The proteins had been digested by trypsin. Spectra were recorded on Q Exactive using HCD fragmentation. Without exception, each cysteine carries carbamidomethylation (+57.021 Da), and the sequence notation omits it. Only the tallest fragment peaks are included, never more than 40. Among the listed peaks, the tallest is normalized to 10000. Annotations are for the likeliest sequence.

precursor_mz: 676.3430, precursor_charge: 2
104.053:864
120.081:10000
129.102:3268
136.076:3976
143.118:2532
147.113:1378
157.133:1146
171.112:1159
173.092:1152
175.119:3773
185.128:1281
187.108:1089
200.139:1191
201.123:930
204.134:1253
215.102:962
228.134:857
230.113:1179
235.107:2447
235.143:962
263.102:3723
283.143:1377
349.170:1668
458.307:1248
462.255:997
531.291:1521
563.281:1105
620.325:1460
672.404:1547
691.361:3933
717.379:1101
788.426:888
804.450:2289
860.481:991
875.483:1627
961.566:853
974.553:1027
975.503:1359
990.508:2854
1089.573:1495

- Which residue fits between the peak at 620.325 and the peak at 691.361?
  The observed gap, 71.036, agrees with the residue mass of alanine (A), 71.037.

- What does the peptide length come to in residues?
  13 residues in total.

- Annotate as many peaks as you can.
  120.081 -> imm F | 691.361 -> y7 | 263.102 -> b2 | 129.102 -> y1-18 | 990.508 -> y10 | 235.107 -> a2 | 804.450 -> y8 | 349.170 -> y3 | 875.483 -> y9 | 1089.573 -> y11 | 620.325 -> y6 | 147.113 -> y1 | 185.128 -> internal AI | 230.113 -> internal ASA | 157.133 -> internal AI-28 | 187.108 -> internal DV-28 | 462.255 -> y4 | 215.102 -> internal DV | 201.123 -> internal IS

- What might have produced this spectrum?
  FDVDAIASAISDK, 0.99

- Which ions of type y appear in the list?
  y1, y3, y4, y6, y7, y8, y9, y10 and y11.

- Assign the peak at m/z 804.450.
  The identity of the m/z 804.450 peak is y8: the last 8 residues (IASAISDK), charge 1+.

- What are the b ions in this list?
  b2.

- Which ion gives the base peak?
  The ion observed at m/z 120.081 is imm F. It represents the immonium ion of phenylalanine.